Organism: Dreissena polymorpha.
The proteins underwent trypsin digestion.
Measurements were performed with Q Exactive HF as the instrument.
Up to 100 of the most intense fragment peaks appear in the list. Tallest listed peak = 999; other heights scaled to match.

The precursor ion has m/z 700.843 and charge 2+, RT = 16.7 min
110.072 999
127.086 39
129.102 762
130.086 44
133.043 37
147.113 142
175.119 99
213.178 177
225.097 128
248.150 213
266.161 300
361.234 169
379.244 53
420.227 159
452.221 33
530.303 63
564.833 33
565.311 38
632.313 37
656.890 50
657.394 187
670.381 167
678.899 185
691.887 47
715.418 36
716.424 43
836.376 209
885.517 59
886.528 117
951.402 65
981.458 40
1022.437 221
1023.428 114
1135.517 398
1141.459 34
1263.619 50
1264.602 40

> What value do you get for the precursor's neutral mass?
A neutral mass of 1399.671 Da follows from (m/z − 1.00728) × 2.

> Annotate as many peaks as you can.
y1 +K = 147.113, y3 +C[+57.0215]L = 420.227, y7 = 836.376, y8 +D = 951.402, y9 +A = 1022.437, y10 +L = 1135.517, y11 +K = 1263.619, y11++ = 632.313, b2 +HK = 266.161, b3 +L = 379.244, b5 +AD = 565.311, b9 = 981.458, y1-H2O = 129.102, y1-NH3 = 130.086, b2-H2O = 248.150, b3-H2O = 361.234, imm. H = 110.072, imm. C(cam) = 133.043

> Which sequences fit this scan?
#1 HKLADGC[+57.0215]AQC[+57.0215]LK [almost certain]

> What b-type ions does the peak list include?
b2, b3, b5 and b9.